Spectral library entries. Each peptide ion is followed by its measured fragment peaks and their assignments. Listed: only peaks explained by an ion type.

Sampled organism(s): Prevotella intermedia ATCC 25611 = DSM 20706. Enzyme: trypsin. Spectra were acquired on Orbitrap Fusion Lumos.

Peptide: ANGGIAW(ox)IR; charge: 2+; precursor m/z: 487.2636
    86.096 <2008> imm(L/I)
    158.092 <716> a2
    169.060 <2101> b2-17
    172.071 <498> internal NG
    175.119 <1677> y1
    185.128 <254> internal IA
    186.087 <2328> b2
    225.098 <327> b3-18
    226.082 <288> b3-17
    228.134 <308> internal GGI
    229.093 <682> internal NGG
    243.108 <471> b3
    271.177 <643> y2-17
    274.118 <273> internal AW(ox)
    282.119 <366> b4-18
    283.103 <3554> b4-17
    288.203 <1193> y2
    299.170 <205> internal GGIA
    300.130 <510> b4
    342.177 <392> internal NGGI
    387.203 <224> internal IAW(ox)
    396.188 <315> b5-17
    472.266 <2151> y3-18
    490.277 <2158> y3
    543.304 <600> y4-18
    544.290 <275> y4-17
    561.314 <9999> y4
    674.398 <2199> y5
    731.417 <2115> y6
    771.418 <211> y7-17
    788.440 <6474> y7
    885.457 <499> y8-17
    902.482 <266> y8
Match confidence: probable

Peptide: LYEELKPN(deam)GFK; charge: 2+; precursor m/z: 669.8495
    120.080 <480> imm(F)
    129.102 <2483> y1-18
    130.086 <471> y1-17
    136.075 <3215> imm(Y)
    147.112 <1359> y1
    242.185 <444> internal LK
    249.159 <7836> a2
    259.092 <743> internal EE
    265.118 <413> internal YE-28
    277.154 <2925> b2
    293.113 <1252> internal YE
    294.180 <475> y2
    351.202 <1444> y3
    354.165 <628> internal EEL-18
    372.175 <702> internal EEL
    406.198 <1225> b3
    422.155 <1316> internal YEE
    466.228 <1086> y4
    507.244 <517> a4
    522.771 <1640> y9-18^2
    531.776 <1139> y9^2
    535.238 <1958> b4
    563.282 <9999> y5
    613.308 <3069> y10^2
    620.325 <494> a5
    648.321 <538> b5
    691.377 <2268> y6
    804.461 <1891> y7
    915.494 <837> y8-18
    933.502 <1877> y8
    1044.540 <981> y9-18
    1062.545 <4851> y9
    1225.600 <818> y10
    1226.611 <1124> y10 13C
Match confidence: secure

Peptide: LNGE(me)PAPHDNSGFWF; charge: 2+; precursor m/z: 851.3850
    120.080 <1755> imm(F)
    159.091 <9999> imm(W)
    166.086 <832> y1
    172.071 <498> internal NG
    211.107 <620> b2-17
    228.134 <3059> b2
    235.118 <464> internal PH
    267.145 <612> b3-18
    285.156 <5478> b3
    315.130 <1261> internal NGE(me)
    334.155 <542> y2-18
    350.147 <927> internal PHD
    352.165 <2383> y2
    400.219 <1960> a4
    403.209 <510> internal PAPH
    428.214 <531> b4
    518.236 <736> internal PAPHD
    551.220 <462> internal PHDNS
    608.243 <558> internal PHDNSG
    632.278 <482> internal PAPHDN
    1009.417 <542> y8
    1106.467 <3518> y9
    1186.514 <499> b12-17
    1203.532 <1078> b12
    1257.533 <562> y11-17
    1274.557 <3706> y11
    1322.612 <1921> a13
    1332.585 <491> b13-18
    1333.577 <1258> b13-17
    1350.605 <3720> b13
    1474.642 <445> y13
Match confidence: probable